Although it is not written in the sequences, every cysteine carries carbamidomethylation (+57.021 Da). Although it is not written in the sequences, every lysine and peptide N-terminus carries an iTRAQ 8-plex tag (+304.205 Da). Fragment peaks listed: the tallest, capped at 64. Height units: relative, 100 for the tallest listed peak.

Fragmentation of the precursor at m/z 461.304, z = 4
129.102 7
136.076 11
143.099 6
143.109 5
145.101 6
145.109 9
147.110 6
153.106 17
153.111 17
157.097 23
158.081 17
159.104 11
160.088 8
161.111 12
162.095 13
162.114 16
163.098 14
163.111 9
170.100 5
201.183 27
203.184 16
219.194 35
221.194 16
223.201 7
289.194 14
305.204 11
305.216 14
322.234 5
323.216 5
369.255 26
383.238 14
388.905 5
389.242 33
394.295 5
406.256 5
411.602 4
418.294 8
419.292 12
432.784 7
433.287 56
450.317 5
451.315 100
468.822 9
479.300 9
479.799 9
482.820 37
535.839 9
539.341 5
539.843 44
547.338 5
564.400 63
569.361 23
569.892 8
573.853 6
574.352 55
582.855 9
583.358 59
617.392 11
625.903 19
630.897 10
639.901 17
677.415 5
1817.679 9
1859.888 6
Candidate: KQVNSLIK (prob. 99%)
Modified residues: only the fixed ones
Molecular formula: C62[13C]21H148N21[15N]3O21
Explained intensity: 45%
Order not shown by the fragments: none
Marked peaks:
129.102 7 ?
136.076 11 ?
143.099 6 ?
143.109 5 ?
145.101 6 ?
145.109 9 ?
147.110 6 ?
153.106 17 ?
153.111 17 ?
157.097 23 ?
158.081 17 ?
159.104 11 ?
160.088 8 ?
161.111 12 ?
162.095 13 ?
162.114 16 ?
163.098 14 ?
163.111 9 ?
170.100 5 ?
201.183 27 ?
203.184 16 ?
219.194 35 ?
221.194 16 ?
223.201 7 ?
289.194 14 ?
305.204 11 ?
305.216 14 intact tag
322.234 5 ?
323.216 5 ?
369.255 26 b1 2+
383.238 14 ?
388.905 5 ?
389.242 33 ?
394.295 5 ?
406.256 5 ?
411.602 4 ?
418.294 8 ?
419.292 12 ?
432.784 7 ?
433.287 56 b2 2+
450.317 5 ?
451.315 100 y1
468.822 9 ?
479.300 9 ?
479.799 9 ?
482.820 37 b3 2+
535.839 9 ?
539.341 5 ?
539.843 44 b4 2+
547.338 5 ?
564.400 63 y2
569.361 23 ?
569.892 8 ?
573.853 6 ?
574.352 55 b5-H2O 2+
582.855 9 ?
583.358 59 b5 2+
617.392 11 ?
625.903 19 ?
630.897 10 b6-H2O 2+
639.901 17 b6 2+
677.415 5 ?
1817.679 9 ?
1859.888 6 ?

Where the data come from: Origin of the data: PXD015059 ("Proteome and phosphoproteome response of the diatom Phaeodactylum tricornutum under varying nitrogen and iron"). Species: Phaeodactylum tricornutum. Recorded for this sample: material: cells; fraction: fraction 3. The spectra were recorded on LTQ Orbitrap Velos.